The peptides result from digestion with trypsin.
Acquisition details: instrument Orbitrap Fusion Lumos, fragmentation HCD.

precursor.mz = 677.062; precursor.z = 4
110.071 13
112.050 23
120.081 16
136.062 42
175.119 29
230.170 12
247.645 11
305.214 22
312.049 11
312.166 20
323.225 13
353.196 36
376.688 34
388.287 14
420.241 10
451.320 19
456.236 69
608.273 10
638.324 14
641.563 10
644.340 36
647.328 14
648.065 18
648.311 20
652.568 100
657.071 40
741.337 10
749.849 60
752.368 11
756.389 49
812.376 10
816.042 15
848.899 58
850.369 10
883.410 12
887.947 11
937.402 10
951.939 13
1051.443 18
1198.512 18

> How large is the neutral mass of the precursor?
2704.219 Da, i.e. (m/z − 1.00728) × 4.

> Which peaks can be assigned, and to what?
y1 at 175.119, y3²⁺ at 247.645, y4²⁺ at 312.166, y5 at 752.368, y5²⁺ at 376.688, y9²⁺ at 608.273, y12²⁺ at 749.849, y14²⁺ at 848.899, b3²⁺ at 353.196, y6-NH3 at 850.369, y7-NH3 at 937.402, y8-NH3 at 1051.443, y9-NH3 at 1198.512, y12-NH3²⁺ at 741.337, y15-H3PO4²⁺ at 883.410, y16-H3PO4²⁺ at 951.939, b5-H3PO4²⁺ at 456.236, b9-H3PO4²⁺ at 647.328, precursor-H3PO4⁴⁺ at 652.568, imm. H at 110.071, imm. F at 120.081, cleaved tag at 305.214

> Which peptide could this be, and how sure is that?
[TMTpro]-ERDHS[Phospho]PTPSVFNSDEERYR
Reliability: 0.98